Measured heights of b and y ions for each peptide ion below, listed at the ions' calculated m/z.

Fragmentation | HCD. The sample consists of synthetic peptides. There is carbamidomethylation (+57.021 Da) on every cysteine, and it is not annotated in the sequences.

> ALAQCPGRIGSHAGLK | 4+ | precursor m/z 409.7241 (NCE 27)
(147.113) 6 "y1"
(159.113) 1 "y3(2+)"
(185.128) 19 "b2"
(256.166) 2 "b3"
(260.197) 2 "y2"
(263.161) 1 "y5(2+)"
(317.218) 4 "y3"
(364.881) 6 "y11(3+)"
(388.255) 4 "y4"
(391.730) 1 "y8(2+)"
(418.224) 10 "y12(3+)"
(460.910) 5 "y13(3+)"
(469.780) 1 "y9(2+)"
(484.589) 4 "y14(3+)"
(498.291) 5 "y10(2+)"
(522.284) 1 "y15(3+)"
(525.314) 1 "y5"
(546.817) 79 "y11(2+)"
(612.346) 1 "y6"
(626.833) 100 "y12(2+)"
(669.368) 2 "y7"
(690.862) 8 "y13(2+)"
(726.380) 5 "y14(2+)"
(782.452) 1 "y8"

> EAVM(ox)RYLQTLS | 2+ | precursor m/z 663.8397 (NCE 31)
(106.050) 6 "y1"
(201.087) 40 "b2"
(219.134) 56 "y2"
(300.155) 10 "b3"
(320.182) 14 "y3"
(383.681) 7 "b6(2+)"
(440.223) 16 "b7(2+)"
(447.191) 3 "b4"
(448.240) 11 "y4"
(504.253) 60 "b8(2+)"
(514.266) 10 "y8(2+)"
(554.776) 65 "b9(2+)"
(561.324) 9 "y5"
(603.292) 15 "b5"
(766.355) 27 "b6"
(879.439) 100 "b7"
(1007.498) 84 "b8"
(1027.524) 24 "y8"
(1108.546) 79 "b9"
(1126.593) 7 "y9"

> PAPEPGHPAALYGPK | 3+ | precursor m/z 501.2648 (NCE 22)
(147.113) 1 "y1"
(169.097) 41 "b2"
(244.166) 1 "y2"
(266.150) 1 "b3"
(301.187) 1 "y3"
(343.666) 11 "b7(2+)"
(395.193) 2 "b4"
(408.734) 16 "y8(2+)"
(427.711) 1 "b9(2+)"
(463.230) 1 "b10(2+)"
(464.250) 1 "y4"
(477.264) 1 "y9(2+)"
(492.245) 1 "b5"
(505.775) 1 "y10(2+)"
(549.267) 1 "b6"
(554.301) 34 "y11(2+)"
(601.304) 1 "b12(2+)"
(618.822) 2 "y12(2+)"
(629.814) 1 "b13(2+)"
(648.372) 1 "y6"
(667.349) 100 "y13(2+)"
(686.326) 4 "b7"
(702.867) 11 "y14(2+)"
(816.461) 8 "y8"
(1107.595) 2 "y11"

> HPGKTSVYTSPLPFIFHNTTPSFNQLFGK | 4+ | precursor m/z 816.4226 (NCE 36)
(147.113) 24 "y1"
(204.134) 51 "y2"
(235.119) 100 "b2"
(351.203) 70 "y3"
(464.287) 27 "y4"
(519.274) 11 "y9(2+)"
(569.798) 6 "y10(2+)"
(578.293) 4 "b11(2+)"
(592.345) 9 "y5"
(608.315) 10 "b6"
(633.325) 3 "y16(3+)"
(634.835) 4 "b12(2+)"
(677.344) 4 "y12(2+)"
(706.388) 16 "y6"
(707.383) 20 "b7"
(745.873) 9 "y13(2+)"
(798.414) 5 "y21(3+)"
(813.438) 4 "b15(2+)"
(853.457) 16 "y7"
(870.447) 11 "b8"
(940.489) 24 "y8"
(949.483) 5 "y16(2+)"
(971.495) 6 "b9"
(971.496) 6 "b26(3+)"
(998.010) 15 "y17(2+)"
(1012.523) 4 "b18(2+)"
(1020.519) 14 "b27(3+)"
(1037.542) 60 "y9"
(1042.541) 6 "y28(3+)"
(1054.552) 7 "y18(2+)"
(1058.526) 8 "b10"
(1103.078) 4 "y19(2+)"
(1138.589) 17 "y10"
(1239.637) 15 "y11"
(1353.680) 17 "y12"
(1490.739) 13 "y13"
(1637.807) 6 "y14"

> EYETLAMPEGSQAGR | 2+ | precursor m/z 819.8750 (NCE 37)
(175.119) 14 "y1"
(232.140) 7 "y2"
(293.113) 14 "b2"
(303.178) 5 "y3"
(422.156) 5 "b3"
(575.290) 22 "y6"
(704.332) 6 "y7"
(801.385) 100 "y8"
(932.425) 35 "y9"
(1003.463) 43 "y10"
(1116.547) 7 "y11"
(1217.594) 12 "y12"

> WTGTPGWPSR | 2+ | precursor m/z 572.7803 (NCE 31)
(175.119) 8 "y1"
(262.151) 2 "y2"
(288.134) 19 "b2"
(345.156) 3 "b3"
(350.182) 20 "y6(2+)"
(359.204) 35 "y3"
(400.706) 1 "y7(2+)"
(446.203) 5 "b4"
(543.256) 1 "b5"
(545.283) 4 "y4"
(602.305) 11 "y5"
(699.357) 100 "y6"
(800.405) 6 "y7"
(857.426) 64 "y8"
(958.474) 26 "y9"

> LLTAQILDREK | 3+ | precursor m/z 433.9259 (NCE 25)
(147.113) 2 "y1"
(216.632) 1 "y3(2+)"
(227.175) 11 "b2"
(276.155) 1 "y2"
(328.223) 1 "b3"
(330.687) 1 "y5(2+)"
(387.229) 1 "y6(2+)"
(432.257) 5 "y3"
(451.259) 8 "y7(2+)"
(486.777) 11 "y8(2+)"
(527.319) 2 "b5"
(537.301) 100 "y9(2+)"
(547.283) 7 "y4"
(593.843) 30 "y10(2+)"
(640.403) 1 "b6"
(660.367) 13 "y5"
(773.452) 11 "y6"
(901.510) 5 "y7"
(972.547) 1 "y8"

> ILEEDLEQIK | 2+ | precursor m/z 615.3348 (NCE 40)
(147.113) 44 "y1"
(227.175) 100 "b2"
(260.197) 46 "y2"
(315.695) 1 "y5(2+)"
(356.218) 10 "b3"
(388.255) 52 "y3"
(485.261) 2 "b4"
(517.298) 59 "y4"
(600.288) 13 "b5"
(630.382) 54 "y5"
(713.372) 1 "b6"
(745.409) 37 "y6"
(874.452) 40 "y7"
(970.473) 1 "b8"
(1003.494) 66 "y8"
(1116.578) 23 "y9"

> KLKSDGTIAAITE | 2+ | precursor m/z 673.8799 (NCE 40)
(148.060) 52 "y1"
(242.186) 11 "b2"
(249.108) 100 "y2"
(362.192) 1 "y3"
(365.708) 3 "b7(2+)"
(370.281) 9 "b3"
(422.250) 4 "b8(2+)"
(457.313) 2 "b4"
(457.769) 6 "b9(2+)"
(493.287) 2 "b10(2+)"
(572.340) 6 "b5"
(629.362) 4 "b6"
(730.409) 21 "b7"
(843.493) 13 "b8"
(914.531) 19 "b9"
(985.568) 40 "b10"
(1098.652) 5 "b11"

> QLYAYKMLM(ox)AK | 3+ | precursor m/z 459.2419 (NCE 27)
(147.113) 12 "y1"
(218.150) 10 "y2"
(242.150) 7 "b2"
(305.159) 6 "y5(2+)"
(365.185) 17 "y3"
(369.206) 30 "y6(2+)"
(405.213) 4 "b3"
(450.738) 53 "y7(2+)"
(476.250) 2 "b4"
(478.269) 38 "y4"
(486.256) 90 "y8(2+)"
(567.788) 100 "y9(2+)"
(609.310) 73 "y5"
(615.307) 5 "b10(2+)"
(624.330) 16 "y10(2+)"
(639.314) 3 "b5"
(737.405) 24 "y6"
(900.468) 11 "y7"
(971.505) 5 "y8"

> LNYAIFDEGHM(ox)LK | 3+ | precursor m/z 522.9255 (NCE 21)
(147.113) 1 "y1"
(228.134) 33 "b2"
(260.197) 1 "y2"
(272.649) 1 "y4(2+)"
(301.160) 1 "y5(2+)"
(365.681) 2 "y6(2+)"
(391.198) 6 "b3"
(407.232) 1 "y3"
(423.195) 2 "y7(2+)"
(462.235) 3 "b4"
(496.729) 22 "y8(2+)"
(544.291) 1 "y4"
(553.271) 38 "y9(2+)"
(575.319) 1 "b5"
(580.772) 1 "b10(2+)"
(588.790) 35 "y10(2+)"
(601.313) 2 "y5"
(654.290) 1 "b11(2+)"
(670.321) 100 "y11(2+)"
(710.832) 1 "b12(2+)"
(722.387) 1 "b6"
(727.343) 38 "y12(2+)"
(730.355) 2 "y6"
(837.414) 1 "b7"
(845.382) 4 "y7"
(992.451) 4 "y8"
(1105.535) 1 "y9"
(1176.572) 1 "y10"
(1307.573) 1 "b11"

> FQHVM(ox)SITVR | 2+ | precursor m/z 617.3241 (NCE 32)
(175.119) 17 "y1"
(274.187) 2 "y2"
(276.134) 16 "b2"
(375.235) 8 "y3"
(411.231) 1 "y7(2+)"
(413.193) 43 "b3"
(479.761) 100 "y8(2+)"
(488.319) 4 "y4"
(512.262) 10 "b4"
(543.790) 4 "y9(2+)"
(575.351) 17 "y5"
(659.297) 3 "b5"
(722.387) 32 "y6"
(746.329) 1 "b6"
(821.455) 29 "y7"
(859.413) 1 "b7"
(958.514) 25 "y8"
(960.461) 1 "b8"